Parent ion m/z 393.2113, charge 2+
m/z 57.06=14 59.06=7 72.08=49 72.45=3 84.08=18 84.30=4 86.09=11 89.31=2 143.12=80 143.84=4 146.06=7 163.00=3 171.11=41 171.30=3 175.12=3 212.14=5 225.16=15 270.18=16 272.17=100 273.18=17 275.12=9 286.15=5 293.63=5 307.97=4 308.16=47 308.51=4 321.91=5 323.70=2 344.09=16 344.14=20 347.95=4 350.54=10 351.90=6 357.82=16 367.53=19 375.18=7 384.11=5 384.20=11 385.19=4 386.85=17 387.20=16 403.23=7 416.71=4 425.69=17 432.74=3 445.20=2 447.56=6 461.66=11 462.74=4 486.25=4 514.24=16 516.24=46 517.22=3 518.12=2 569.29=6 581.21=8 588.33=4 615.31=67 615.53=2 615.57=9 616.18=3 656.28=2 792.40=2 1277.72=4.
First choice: GIVEDPR
Match probability: 0.95
Competing matches: nothing close
Molecular formula: C33H56N10O12
Calculated mass: 784.4079 Da
Bonds covered: 5 of 6
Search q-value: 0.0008
Order not shown by the fragments: G1-I2
Fragment assignments: 72.08 = imm. V | 86.09 = imm. L/I | 143.12 = a2 | 171.11 = b2 | 175.12 = y1 | 270.18 = b3 | 272.17 = y2 | 308.16 = y5++ | 344.14 = internal VED | 384.20 = prec-H2O++ | 387.20 = y3 | 516.24 = y4 | 615.31 = y5

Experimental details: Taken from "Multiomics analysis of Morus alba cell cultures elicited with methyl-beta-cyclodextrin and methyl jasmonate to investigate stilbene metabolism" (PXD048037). Sample source (organism): Morus alba. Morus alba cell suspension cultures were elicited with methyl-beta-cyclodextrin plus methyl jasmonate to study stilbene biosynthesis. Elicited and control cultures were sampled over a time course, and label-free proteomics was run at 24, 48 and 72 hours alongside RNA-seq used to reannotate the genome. Sample details: material: suspension culture cells; extract: total protein, phenol extraction, tryptic digest; time: 48 h. Protease for the digest: trypsin. Spectra were recorded on 6550 iFunnel Q-TOF LC/MS using CID fragmentation.